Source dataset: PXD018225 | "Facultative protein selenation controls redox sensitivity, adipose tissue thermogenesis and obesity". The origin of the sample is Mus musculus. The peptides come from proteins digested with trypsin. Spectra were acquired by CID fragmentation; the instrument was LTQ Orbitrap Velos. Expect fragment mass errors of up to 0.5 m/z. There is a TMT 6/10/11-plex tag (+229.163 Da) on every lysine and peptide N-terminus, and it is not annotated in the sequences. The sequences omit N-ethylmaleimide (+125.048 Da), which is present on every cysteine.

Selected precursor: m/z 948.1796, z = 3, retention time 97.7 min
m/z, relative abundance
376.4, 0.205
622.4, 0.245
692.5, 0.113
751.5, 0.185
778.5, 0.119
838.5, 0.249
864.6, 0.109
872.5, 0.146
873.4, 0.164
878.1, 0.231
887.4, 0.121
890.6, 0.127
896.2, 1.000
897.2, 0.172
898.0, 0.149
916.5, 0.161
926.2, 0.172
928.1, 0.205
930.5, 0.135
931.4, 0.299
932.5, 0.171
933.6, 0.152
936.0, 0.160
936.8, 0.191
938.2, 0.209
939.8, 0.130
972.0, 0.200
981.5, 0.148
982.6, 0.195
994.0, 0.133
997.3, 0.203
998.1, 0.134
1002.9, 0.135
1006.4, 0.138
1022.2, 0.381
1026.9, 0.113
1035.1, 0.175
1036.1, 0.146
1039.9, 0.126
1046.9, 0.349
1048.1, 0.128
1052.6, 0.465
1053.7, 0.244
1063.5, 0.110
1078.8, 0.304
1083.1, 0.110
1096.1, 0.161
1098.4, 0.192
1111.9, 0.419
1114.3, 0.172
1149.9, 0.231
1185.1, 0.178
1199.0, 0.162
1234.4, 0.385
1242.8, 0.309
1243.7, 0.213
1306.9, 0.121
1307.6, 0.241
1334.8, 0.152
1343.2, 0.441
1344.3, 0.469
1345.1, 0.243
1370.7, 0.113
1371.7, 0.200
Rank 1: EWAALGNMSKEDAMVEFVK
Confidence: very strong
Error: +5.5 ppm; Bonds covered: 15 of 18; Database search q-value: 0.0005; Protein's organism: Mus musculus; Observed mass: 2841.517 Da; Order taken from the database: M8-E11
Matched peaks: b12 2+ 896.2, y7 1052.6, b18 2+ 1234.4, y14 2+ 1022.2, b15 2+ 1046.9, y18 2+ 1242.8, y15 2+ 1078.8, b13 2+ 931.4, b11 2+ 838.5, y3 622.4, y7 iso1 1053.7, y17 2+ 1149.9, y1 376.4, b14 2+ 997.3, y12 2+ 936.8, y4 751.5, b17 2+ 1185.1, y16 2+ 1114.3, y6 981.5, y13 2+ 994.0